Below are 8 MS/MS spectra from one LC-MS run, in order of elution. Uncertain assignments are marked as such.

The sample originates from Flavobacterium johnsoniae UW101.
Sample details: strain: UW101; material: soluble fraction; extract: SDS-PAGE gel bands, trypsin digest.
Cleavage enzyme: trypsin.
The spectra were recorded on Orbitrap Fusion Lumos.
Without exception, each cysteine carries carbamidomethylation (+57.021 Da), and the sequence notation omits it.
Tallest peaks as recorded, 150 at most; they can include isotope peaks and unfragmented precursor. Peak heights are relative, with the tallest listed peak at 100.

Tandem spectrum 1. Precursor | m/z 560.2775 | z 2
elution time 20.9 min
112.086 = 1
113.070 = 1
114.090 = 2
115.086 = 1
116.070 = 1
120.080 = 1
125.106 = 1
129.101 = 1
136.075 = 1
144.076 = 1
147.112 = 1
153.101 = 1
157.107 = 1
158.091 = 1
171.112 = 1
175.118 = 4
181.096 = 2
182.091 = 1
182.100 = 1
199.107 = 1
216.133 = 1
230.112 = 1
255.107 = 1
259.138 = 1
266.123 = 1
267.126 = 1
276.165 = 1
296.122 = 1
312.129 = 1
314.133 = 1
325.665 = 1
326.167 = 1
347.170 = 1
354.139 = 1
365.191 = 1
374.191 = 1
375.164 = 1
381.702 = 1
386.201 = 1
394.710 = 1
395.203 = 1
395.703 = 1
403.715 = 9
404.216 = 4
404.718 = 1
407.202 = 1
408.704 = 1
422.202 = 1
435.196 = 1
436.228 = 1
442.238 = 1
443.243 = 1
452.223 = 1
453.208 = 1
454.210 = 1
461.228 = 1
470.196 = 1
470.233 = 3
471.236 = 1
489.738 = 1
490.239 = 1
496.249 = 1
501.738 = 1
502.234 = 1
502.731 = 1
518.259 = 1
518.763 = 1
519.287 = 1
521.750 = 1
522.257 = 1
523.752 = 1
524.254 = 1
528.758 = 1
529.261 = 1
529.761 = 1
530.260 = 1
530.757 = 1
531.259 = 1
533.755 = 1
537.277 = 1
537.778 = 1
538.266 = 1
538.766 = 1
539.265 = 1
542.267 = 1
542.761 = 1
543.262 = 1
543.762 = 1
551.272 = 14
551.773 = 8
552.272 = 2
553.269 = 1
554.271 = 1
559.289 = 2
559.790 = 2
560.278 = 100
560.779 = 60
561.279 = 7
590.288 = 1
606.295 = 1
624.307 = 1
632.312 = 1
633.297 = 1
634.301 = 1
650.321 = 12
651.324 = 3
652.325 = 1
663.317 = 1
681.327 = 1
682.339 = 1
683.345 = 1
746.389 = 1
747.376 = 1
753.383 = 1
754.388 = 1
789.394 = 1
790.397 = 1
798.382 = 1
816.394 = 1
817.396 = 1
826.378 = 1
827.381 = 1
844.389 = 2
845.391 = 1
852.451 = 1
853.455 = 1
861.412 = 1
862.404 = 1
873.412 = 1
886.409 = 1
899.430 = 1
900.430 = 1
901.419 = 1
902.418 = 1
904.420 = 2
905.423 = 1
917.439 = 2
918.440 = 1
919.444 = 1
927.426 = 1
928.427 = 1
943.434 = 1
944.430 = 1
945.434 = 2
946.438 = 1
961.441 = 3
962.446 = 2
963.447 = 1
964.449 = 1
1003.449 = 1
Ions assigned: 175.118: y1 +R; 276.165: y2 +T; 496.249: y4 +GY; 650.321: y6 +PG; 325.665: y6^2; 403.715: y7^2 +R; 461.228: y8^2 +D; 489.738: y9^2 +G; 199.107: b2 +(+42.01)-VG; 314.133: b3 +D; 470.233: b4 +R; 624.307: b6 +PG; 681.327: b7 +G; 844.389: b8 +Y; 945.434: b9 +T; 157.107: y1-18; 158.091: y1-17; 259.138: y2-17; 422.202: y3-17; 632.312: y6-18; 633.297: y6-17; 789.394: y7-17; 394.710: y7-18^2; 395.203: y7-17^2; 904.420: y8-17; 961.441: y9-17; 181.096: b2-18; 296.122: b3-18; 452.223: b4-18; 453.208: b4-17; 606.295: b6-18; 663.317: b7-18; 826.378: b8-18; 927.426: b9-18; 114.090: a1; 171.112: a2; 442.238: a4; 816.394: a8; 917.439: a9; 551.272: precursor-18^2; 560.278: precursor^2; 375.164: int PGGY; 112.086: imm R-17; 136.075: imm Y; 182.100: b2-18 13C; 326.167: y6^2 13C; 395.703: y7-17^2 13C; 404.216: y7^2 13C; 404.718: y7^2 13C2; 443.243: a4 13C; 454.210: b4-17 13C; 471.236: b4 13C; 490.239: y9^2 13C; 551.773: precursor-18^2 13C; 552.272: precursor-18^2 13C2; 560.779: precursor^2 13C; 561.279: precursor^2 13C2; 634.301: y6-17 13C; 651.324: y6 13C; 652.325: y6 13C2; 790.397: y7-17 13C; 817.396: a8 13C; 827.381: b8-18 13C; 845.391: b8 13C; 905.423: y8-17 13C; 918.440: a9 13C; 919.444: a9 13C2; 928.427: b9-18 13C; 946.438: b9 13C; 962.446: y9-17 13C; 963.447: y9-17 13C2; 964.449: y9-17 13C3
Peptide candidates:
1. (+42.01)-VGDRPGGYTR (very likely)
Mods: acetylation on the N-terminus; Theoretical neutral mass: 1118.5469 Da; Share of listed intensity explained: 90%; Bonds covered: 8 of 9

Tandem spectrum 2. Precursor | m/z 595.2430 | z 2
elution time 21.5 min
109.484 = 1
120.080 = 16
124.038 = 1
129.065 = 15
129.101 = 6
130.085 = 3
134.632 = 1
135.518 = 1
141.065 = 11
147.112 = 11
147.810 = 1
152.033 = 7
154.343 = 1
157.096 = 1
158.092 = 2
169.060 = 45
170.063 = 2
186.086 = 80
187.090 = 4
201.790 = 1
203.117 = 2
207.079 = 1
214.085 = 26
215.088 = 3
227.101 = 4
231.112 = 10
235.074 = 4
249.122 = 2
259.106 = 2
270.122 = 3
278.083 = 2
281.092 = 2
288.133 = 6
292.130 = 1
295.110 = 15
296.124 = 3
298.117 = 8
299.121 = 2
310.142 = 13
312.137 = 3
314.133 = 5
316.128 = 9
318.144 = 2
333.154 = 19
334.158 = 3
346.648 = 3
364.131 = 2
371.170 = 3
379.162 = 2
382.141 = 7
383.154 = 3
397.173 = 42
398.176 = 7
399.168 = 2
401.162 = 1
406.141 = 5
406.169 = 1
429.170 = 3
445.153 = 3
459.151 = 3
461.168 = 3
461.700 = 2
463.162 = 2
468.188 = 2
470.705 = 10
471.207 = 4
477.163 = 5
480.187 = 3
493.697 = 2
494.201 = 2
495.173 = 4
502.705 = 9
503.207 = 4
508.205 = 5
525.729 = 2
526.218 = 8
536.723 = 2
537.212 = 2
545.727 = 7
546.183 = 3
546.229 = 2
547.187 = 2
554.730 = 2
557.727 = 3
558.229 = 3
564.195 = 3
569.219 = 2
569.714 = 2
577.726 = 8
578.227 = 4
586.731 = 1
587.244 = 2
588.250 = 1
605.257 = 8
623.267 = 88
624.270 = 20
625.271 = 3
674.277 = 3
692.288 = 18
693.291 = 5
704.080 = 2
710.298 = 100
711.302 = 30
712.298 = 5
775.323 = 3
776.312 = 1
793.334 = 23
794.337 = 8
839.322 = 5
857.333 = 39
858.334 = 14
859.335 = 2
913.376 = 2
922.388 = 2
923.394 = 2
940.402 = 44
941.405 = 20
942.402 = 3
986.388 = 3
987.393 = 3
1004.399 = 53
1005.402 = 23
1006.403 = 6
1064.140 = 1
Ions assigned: 147.112: y1 +K; 310.142: y2 +M(+31.99); 397.173: y3 +S; 526.218: y4 +E; 623.267: y5 +P; 312.137: y5^2; 710.298: y6 +S; 857.333: y7 +M(+15.99); 429.170: y7^2; 1004.399: y8 +F; 502.705: y8^2; 186.086: b2 +GQ; 333.154: b3 +F; 480.187: b4 +M(+15.99); 129.101: y1-18; 130.085: y1-17; 292.130: y2-18; 379.162: y3-18; 508.205: y4-18; 605.257: y5-18; 692.288: y6-18; 346.648: y6-18^2; 793.334: y7-64; 839.322: y7-18; 940.402: y8-64; 986.388: y8-18; 470.705: y8-64^2; 493.697: y8-18^2; 557.727: y9-18^2; 169.060: b2-17; 316.128: b3-17; 463.162: b4-17; 158.092: a2; 586.731: precursor-17^2; 207.079: int M(+15.99)S-28; 227.101: int PE; 235.074: int M(+15.99)S; 295.110: int FM(+15.99); 296.124: int SPE-18; 314.133: int SPE; 364.131: int FM(+15.99)S-18; 382.141: int FM(+15.99)S; 401.162: int SPES; 461.168: int M(+15.99)SPE; 477.163: int PESM(+31.99); 120.080: imm F; 170.063: b2-17 13C; 187.090: b2 13C; 334.158: b3 13C; 398.176: y3 13C; 471.207: y8-64^2 13C; 494.201: y8-18^2 13C; 503.207: y8^2 13C; 558.229: y9-18^2 13C; 624.270: y5 13C; 625.271: y5 13C2; 693.291: y6-18 13C; 711.302: y6 13C; 794.337: y7-64 13C; 858.334: y7 13C; 859.335: y7 13C2; 941.405: y8-64 13C; 942.402: y8-64 13C2; 987.393: y8-18 13C; 1005.402: y8 13C; 1006.403: y8 13C2
Peptide candidates:
1. GQFM(+15.99)SPESM(+31.99)K (very likely)
Mods: oxidation on M4 and dioxidation on M9; Theoretical neutral mass: 1188.4791 Da; Share of listed intensity explained: 81%; Bonds covered: 8 of 9

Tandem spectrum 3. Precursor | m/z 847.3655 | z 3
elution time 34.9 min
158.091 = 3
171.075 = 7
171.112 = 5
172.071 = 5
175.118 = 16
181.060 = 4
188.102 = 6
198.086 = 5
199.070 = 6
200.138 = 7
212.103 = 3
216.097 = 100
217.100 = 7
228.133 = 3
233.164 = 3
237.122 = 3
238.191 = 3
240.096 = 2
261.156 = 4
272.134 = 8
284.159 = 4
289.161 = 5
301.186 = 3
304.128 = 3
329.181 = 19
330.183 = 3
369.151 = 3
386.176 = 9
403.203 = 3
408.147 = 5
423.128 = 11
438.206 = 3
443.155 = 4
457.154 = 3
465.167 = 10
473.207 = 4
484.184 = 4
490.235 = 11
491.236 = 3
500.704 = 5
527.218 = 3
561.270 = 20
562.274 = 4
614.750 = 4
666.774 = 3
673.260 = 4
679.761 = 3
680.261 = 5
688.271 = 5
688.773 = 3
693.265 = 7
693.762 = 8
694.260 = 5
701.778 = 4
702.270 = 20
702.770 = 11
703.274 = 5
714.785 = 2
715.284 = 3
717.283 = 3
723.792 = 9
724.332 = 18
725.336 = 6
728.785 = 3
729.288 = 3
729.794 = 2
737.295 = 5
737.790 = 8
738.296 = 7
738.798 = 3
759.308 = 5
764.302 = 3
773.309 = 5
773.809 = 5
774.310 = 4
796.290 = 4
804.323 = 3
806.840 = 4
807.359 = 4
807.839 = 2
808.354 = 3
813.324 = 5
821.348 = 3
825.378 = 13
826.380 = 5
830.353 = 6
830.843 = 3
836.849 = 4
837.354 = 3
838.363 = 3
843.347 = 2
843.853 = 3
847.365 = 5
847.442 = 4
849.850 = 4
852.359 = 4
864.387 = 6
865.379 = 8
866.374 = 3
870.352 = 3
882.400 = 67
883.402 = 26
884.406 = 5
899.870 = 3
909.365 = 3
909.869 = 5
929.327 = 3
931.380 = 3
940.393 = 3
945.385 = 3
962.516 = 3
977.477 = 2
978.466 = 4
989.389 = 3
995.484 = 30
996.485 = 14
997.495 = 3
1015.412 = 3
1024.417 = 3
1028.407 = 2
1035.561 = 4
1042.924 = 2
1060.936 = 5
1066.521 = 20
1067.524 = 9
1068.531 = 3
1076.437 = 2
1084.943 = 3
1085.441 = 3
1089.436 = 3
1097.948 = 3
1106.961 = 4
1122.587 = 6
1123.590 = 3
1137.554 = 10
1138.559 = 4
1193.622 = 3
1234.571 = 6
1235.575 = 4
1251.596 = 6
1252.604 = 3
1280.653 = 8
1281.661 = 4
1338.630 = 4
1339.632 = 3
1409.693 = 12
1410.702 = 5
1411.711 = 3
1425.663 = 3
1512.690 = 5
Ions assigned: 175.118: y1 +R; 289.161: y2 +N; 403.203: y3 +N; 490.235: y4 +S; 561.270: y5 +A; 724.332: y6 +Y; 825.378: y7 +T; 882.400: y8 +G; 995.484: y9 +L; 1066.521: y10 +A; 1137.554: y11 +A; 1251.596: y12 +N; 1338.630: y13 +S; 1425.663: y14 +S; 1512.690: y15 +S; 216.097: b2 +TN; 329.181: b3 +I; 929.327: b8; 158.091: y1-17; 272.134: y2-17; 386.176: y3-17; 473.207: y4-17; 864.387: y8-18; 865.379: y8-17; 977.477: y9-18; 978.466: y9-17; 1234.571: y12-17; 931.380: y18-17^2; 1024.417: y20-17^2; 198.086: b2-18; 199.070: b2-17; 188.102: a2; 301.186: a3; 847.365: precursor^3; 171.112: int LG; 200.138: int NI-28; 228.133: int NI; 233.164: int IF-28; 261.156: int IF; 217.100: b2 13C; 330.183: b3 13C; 491.236: y4 13C; 562.274: y5 13C; 725.336: y6 13C; 826.380: y7 13C; 883.402: y8 13C; 884.406: y8 13C2; 996.485: y9 13C; 997.495: y9 13C2; 1067.524: y10 13C; 1068.531: y10 13C2; 1138.559: y11 13C; 1235.575: y12-17 13C; 1252.604: y12 13C; 1339.632: y13 13C
Peptide candidates:
1. TNIFADDNVSSSNAALGTYASNNR, carrying a calcium ion in place of two protons (+37.947 Da) at an undetermined site (very likely)

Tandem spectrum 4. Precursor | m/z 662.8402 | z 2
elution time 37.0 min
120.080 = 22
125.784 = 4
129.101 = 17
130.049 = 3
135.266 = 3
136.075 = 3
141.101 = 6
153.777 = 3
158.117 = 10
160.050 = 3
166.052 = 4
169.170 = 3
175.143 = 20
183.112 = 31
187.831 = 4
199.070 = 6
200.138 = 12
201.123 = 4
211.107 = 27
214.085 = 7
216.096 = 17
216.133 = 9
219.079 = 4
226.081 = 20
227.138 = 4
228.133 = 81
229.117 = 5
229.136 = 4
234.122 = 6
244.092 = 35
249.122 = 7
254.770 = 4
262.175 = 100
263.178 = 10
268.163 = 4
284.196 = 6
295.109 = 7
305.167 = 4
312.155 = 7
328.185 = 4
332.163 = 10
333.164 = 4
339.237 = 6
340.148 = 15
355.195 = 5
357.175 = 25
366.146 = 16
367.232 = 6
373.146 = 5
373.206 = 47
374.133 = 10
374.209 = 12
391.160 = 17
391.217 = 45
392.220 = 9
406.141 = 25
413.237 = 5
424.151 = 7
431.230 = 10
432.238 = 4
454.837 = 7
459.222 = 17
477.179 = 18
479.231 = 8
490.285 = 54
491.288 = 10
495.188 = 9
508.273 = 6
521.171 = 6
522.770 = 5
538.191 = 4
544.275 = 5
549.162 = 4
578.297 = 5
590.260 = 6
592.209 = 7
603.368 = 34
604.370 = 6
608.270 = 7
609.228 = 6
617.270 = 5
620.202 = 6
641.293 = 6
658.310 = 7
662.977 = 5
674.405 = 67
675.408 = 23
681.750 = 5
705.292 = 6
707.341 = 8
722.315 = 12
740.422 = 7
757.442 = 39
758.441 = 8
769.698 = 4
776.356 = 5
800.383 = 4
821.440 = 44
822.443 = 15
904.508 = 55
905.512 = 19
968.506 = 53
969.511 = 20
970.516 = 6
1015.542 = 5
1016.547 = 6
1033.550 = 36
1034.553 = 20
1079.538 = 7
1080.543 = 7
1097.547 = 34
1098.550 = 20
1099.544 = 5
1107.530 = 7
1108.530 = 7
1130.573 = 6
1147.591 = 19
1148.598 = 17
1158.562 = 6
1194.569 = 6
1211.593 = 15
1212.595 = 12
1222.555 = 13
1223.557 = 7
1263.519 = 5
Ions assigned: 674.405: y6; 968.506: y8 +M(+15.99)F; 1097.547: y9 +E; 1211.593: y10 +N; 228.133: b2 +LN; 357.175: b3 +E; 129.101: y1-18; 904.508: y8-64; 1033.550: y9-64; 1079.538: y9-18; 1147.591: y10-64; 1194.569: y10-17; 211.107: b2-17; 340.148: b3-17; 200.138: a2; 328.185: int P(+15.99)TL; 406.141: int EM(+15.99)F-18; 424.151: int EM(+15.99)F; 495.188: int M(+15.99)FSP(+15.99); 538.191: int NEM(+15.99)F; 120.080: imm F; 229.136: b2 13C; 675.408: y6 13C; 905.512: y8-64 13C; 969.511: y8 13C; 970.516: y8 13C2; 1034.553: y9-64 13C; 1080.543: y9-18 13C; 1098.550: y9 13C; 1099.544: y9 13C2; 1148.598: y10-64 13C; 1212.595: y10 13C
Peptide candidates:
1. LNEM(+15.99)FSP(+15.99)TLLK (long shot)

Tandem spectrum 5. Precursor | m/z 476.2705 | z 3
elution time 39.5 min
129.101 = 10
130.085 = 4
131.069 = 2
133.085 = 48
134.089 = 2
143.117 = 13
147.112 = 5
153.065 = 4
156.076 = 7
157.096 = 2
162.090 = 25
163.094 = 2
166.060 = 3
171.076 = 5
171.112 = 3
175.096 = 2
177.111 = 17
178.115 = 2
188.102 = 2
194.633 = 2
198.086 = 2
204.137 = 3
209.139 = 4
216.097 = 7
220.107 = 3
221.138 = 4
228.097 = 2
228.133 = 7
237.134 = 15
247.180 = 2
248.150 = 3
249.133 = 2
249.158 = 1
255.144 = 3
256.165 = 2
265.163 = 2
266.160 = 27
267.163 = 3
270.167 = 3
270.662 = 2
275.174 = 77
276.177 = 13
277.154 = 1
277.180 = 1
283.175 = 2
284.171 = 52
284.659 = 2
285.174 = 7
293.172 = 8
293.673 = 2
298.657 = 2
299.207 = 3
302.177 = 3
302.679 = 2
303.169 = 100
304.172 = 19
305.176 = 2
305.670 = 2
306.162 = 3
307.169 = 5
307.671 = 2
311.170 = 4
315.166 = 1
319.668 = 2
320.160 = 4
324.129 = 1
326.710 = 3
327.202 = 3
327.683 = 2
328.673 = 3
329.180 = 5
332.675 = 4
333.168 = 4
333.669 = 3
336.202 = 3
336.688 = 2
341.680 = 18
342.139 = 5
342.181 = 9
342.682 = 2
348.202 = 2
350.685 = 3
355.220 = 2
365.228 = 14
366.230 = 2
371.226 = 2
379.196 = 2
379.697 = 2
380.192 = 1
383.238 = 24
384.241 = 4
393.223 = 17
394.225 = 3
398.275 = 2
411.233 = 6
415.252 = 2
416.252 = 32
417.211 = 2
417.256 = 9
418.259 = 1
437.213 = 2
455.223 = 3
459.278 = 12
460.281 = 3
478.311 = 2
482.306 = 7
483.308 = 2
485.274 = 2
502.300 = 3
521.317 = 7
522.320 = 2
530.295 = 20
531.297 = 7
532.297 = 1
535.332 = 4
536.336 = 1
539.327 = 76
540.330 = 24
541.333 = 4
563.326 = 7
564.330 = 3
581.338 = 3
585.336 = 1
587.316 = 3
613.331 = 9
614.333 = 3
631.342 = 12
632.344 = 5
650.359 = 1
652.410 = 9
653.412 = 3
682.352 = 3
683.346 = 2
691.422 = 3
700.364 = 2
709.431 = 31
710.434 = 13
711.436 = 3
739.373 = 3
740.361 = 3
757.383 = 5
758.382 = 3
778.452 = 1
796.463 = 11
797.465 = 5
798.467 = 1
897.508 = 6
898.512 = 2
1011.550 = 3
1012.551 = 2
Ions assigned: 147.112: y1 +K; 284.171: y2 +H; 383.238: y3 +V; 482.306: y4 +V; 539.327: y5 +G; 270.167: y5^2; 652.410: y6 +I; 326.710: y6^2; 709.431: y7 +G; 355.220: y7^2; 796.463: y8 +S; 897.508: y9 +T; 1011.550: y10 +N; 303.169: b2 +(+26.02)-IY; 416.252: b3 +I; 530.295: b4 +N; 631.342: b5 +T; 129.101: y1-18; 130.085: y1-17; 266.160: y2-18; 365.228: y3-18; 778.452: y8-18; 613.331: b5-18; 700.364: b6-18; 757.383: b7-18; 275.174: a2; 502.300: a4; 143.117: int GI-28; 157.096: int GV; 171.112: int GI; 188.102: int NT-28; 198.086: int NT-18; 209.139: int VH-28; 216.097: int NT; 228.133: int IN; 237.134: int VH; 249.158: int YI-28; 256.165: int GVV; 277.154: int YI; 311.170: int INT-18; 315.166: int SGIG; 327.202: int GIGV; 329.180: int INT; 336.202: int VVH; 393.223: int GVVH; 267.163: y2-18 13C; 276.177: a2 13C; 277.180: a2 13C2; 285.174: y2 13C; 304.172: b2 13C; 305.176: b2 13C2; 366.230: y3-18 13C; 384.241: y3 13C; 394.225: int GVVH 13C; 417.256: b3 13C; 418.259: b3 13C2; 483.308: y4 13C; 531.297: b4 13C; 532.297: b4 13C2; 540.330: y5 13C; 541.333: y5 13C2; 614.333: b5-18 13C; 632.344: b5 13C; 653.412: y6 13C; 710.434: y7 13C; 711.436: y7 13C2; 758.382: b7-18 13C; 797.465: y8 13C; 798.467: y8 13C2; 898.512: y9 13C; 1012.551: y10 13C
Peptide candidates:
1. (+26.02)-IYINTSGIGVVHK (very likely)
Mods: an acetaldehyde adduct on the N-terminus; Theoretical neutral mass: 1425.7980 Da; Share of listed intensity explained: 70%; Bonds covered: 11 of 12

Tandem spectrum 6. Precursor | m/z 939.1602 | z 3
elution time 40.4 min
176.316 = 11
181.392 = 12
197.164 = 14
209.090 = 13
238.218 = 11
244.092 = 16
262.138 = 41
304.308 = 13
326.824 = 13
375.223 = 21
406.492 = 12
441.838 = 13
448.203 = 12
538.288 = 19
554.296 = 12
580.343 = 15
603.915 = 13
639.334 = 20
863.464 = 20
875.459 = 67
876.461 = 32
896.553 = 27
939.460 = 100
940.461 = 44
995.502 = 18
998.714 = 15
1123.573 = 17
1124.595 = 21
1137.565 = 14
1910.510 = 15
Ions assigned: 262.138: y2 +DK; 375.223: y3 +I; 538.288: y4 +Y; 639.334: y5 +T; 995.502: y8 +NEI; 896.553: b9; 580.343: b6-17
Peptide candidates:
1. KIGALNLSVN(+0.98)GNFSYIKNEITYIDK (toss-up)
2. KIGALNLSVNGN(+0.98)FSYIKNEITYIDK (long shot)
3. KIGALNLSVNGNFSYIKN(+0.98)EITYIDK (long shot)

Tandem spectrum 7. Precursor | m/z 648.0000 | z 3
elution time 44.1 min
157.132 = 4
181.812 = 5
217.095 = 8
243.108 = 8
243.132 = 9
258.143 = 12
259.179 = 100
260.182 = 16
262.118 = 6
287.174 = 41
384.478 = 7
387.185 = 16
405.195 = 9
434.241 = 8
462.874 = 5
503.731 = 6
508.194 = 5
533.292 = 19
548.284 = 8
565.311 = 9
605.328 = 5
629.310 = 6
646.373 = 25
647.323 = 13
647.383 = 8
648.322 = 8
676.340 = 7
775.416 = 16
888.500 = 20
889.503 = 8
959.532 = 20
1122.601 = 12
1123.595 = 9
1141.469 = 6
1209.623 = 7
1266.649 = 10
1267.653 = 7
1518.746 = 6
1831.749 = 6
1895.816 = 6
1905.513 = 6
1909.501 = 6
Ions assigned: 405.195: y3 +EEK; 533.292: y4 +K; 646.373: y5 +L; 775.416: y6 +E; 888.500: y7 +L; 959.532: y8 +A; 1122.601: y9 +Y; 1209.623: y10 +S; 1266.649: y11 +G; 287.174: b2 +(+26.02)-FL; 434.241: b3 +F; 548.284: b4 +N; 676.340: b5 +Q; 258.143: y2-18; 387.185: y3-18; 259.179: a2; 243.108: int NQ; 243.132: int LE; 262.118: int FN; 260.182: a2 13C; 889.503: y7 13C; 1123.595: y9 13C; 1267.653: y11 13C
Peptide candidates:
1. (+26.02)-FLFNQGSYALELKEEK (very likely)
Mods: an acetaldehyde adduct on the N-terminus; Theoretical neutral mass: 1940.9884 Da; Share of listed intensity explained: 76%; Bonds covered: 12 of 15

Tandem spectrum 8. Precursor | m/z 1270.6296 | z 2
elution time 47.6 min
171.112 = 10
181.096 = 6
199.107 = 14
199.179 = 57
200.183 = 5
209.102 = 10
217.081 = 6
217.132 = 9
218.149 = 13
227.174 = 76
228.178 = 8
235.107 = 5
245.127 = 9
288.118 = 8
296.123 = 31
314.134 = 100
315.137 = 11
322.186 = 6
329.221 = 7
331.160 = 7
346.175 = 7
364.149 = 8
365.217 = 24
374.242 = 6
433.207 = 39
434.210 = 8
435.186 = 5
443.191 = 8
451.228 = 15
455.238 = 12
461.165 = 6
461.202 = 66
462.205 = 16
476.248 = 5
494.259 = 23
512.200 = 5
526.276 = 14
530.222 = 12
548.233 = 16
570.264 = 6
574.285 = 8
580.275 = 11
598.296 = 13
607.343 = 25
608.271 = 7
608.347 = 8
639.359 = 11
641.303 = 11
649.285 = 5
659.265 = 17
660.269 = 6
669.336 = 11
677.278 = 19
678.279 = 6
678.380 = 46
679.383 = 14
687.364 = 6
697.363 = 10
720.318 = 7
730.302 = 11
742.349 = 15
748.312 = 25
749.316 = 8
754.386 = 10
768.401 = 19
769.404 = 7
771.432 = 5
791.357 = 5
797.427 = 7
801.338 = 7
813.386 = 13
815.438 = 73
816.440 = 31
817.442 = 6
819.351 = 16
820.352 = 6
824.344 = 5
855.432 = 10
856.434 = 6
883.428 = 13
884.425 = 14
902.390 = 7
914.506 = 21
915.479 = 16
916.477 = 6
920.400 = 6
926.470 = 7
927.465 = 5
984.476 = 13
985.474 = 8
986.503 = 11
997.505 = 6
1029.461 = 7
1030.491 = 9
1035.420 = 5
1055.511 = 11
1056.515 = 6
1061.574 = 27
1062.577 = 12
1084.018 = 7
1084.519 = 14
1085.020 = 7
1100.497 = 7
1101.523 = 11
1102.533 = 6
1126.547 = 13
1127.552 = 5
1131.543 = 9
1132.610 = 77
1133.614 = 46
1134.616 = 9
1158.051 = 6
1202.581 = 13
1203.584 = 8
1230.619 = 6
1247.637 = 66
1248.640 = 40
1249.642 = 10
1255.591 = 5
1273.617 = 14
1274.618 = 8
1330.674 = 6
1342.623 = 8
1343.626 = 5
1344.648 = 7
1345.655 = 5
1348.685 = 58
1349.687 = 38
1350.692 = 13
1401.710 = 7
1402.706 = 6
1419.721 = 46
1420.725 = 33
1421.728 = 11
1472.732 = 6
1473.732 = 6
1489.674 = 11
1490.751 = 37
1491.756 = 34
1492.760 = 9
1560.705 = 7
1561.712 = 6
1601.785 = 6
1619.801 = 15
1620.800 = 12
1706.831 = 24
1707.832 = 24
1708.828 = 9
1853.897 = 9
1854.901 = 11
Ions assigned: 218.149: y2 +AK; 365.217: y3 +F; 494.259: y4 +E; 607.343: y5 +L; 678.380: y6 +A; 815.438: y7 +H; 914.506: y8 +V; 1061.574: y9 +F; 1132.610: y10 +A; 1247.637: y11 +N(+0.98); 1348.685: y12 +T; 1419.721: y13 +A; 1490.751: y14 +A; 1619.801: y15 +E; 1706.831: y16 +S; 1853.897: y17 +F; 1084.018: y20^2 +PTD; 227.174: b2 +IL; 374.242: b3 +F; 687.364: b6 +PTD; 476.248: y4-18; 797.427: y7-18; 1230.619: y11-17; 1330.674: y12-18; 1401.710: y13-18; 1601.785: y15-18; 199.179: a2; 171.112: int PT-28; 181.096: int PT-18; 199.107: int PT; 209.102: int HA; 217.081: int TD; 217.132: int FP-28; 235.107: int FS; 245.127: int FP; 288.118: int SEA; 296.123: int PTD-18; 314.134: int PTD; 322.186: int HAL; 346.175: int FPT; 364.149: int TDF; 433.207: int N(+0.98)AFV; 435.186: int FSEA; 451.228: int HALE; 455.238: int AFVH; 461.202: int FPTD; 548.233: int PTDFS; 677.278: int PTDFSE; 200.183: a2 13C; 228.178: b2 13C; 315.137: int PTD 13C; 434.210: int N(+0.98)AFV 13C; 462.205: int FPTD 13C; 608.347: y5 13C; 678.279: int PTDFSE 13C; 679.383: y6 13C; 816.440: y7 13C; 817.442: y7 13C2; 1062.577: y9 13C; 1084.519: y20^2 13C; 1085.020: y20^2 13C2; 1133.614: y10 13C; 1134.616: y10 13C2; 1248.640: y11 13C; 1249.642: y11 13C2; 1349.687: y12 13C; 1350.692: y12 13C2; 1402.706: y13-18 13C; 1420.725: y13 13C; 1421.728: y13 13C2; 1491.756: y14 13C; 1492.760: y14 13C2; 1620.800: y15 13C; 1707.832: y16 13C; 1708.828: y16 13C2; 1854.901: y17 13C
Peptide candidates:
1. ILFPTDFSEAATN(+0.98)AFVHALEFAK (near certain)
Mods: deamidation on N13; Theoretical neutral mass: 2539.2635 Da; Share of listed intensity explained: 71%; Bonds covered: 18 of 22